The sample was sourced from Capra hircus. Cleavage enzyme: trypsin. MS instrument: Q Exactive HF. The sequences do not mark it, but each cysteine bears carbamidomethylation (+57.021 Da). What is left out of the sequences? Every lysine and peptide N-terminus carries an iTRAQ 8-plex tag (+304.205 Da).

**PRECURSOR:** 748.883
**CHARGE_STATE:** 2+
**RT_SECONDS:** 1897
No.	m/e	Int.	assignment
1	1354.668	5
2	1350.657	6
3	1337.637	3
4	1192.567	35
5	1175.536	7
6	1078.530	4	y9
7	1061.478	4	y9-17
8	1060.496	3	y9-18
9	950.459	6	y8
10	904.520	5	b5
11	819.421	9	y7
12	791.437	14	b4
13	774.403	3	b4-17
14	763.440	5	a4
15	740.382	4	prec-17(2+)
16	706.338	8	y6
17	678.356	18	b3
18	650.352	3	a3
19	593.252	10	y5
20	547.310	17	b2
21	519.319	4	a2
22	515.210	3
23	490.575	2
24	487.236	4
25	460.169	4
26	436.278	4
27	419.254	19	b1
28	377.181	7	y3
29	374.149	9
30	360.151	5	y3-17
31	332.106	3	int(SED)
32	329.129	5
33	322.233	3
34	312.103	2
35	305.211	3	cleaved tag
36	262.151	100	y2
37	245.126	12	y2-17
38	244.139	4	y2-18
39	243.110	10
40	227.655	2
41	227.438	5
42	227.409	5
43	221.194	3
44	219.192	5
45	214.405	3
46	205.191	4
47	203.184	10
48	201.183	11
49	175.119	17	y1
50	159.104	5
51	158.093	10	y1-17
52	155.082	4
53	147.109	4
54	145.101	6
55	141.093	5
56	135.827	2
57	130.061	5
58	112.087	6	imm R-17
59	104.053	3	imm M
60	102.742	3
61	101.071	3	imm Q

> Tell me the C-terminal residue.
Residue: arginine (R).

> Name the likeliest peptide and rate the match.
NQMLISEDSR
Posterior probability: 99%

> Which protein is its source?
Inactive tyrosine-protein kinase 7 (PTK7, A0A452FAW0), residues 448 to 457; it is shared, with other genes numbering 1.

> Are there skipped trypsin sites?
No missed sites.

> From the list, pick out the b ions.
b1, b2, b3, b4 and b5.

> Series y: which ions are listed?
y1, y2, y3, y5, y6, y7, y8 and y9.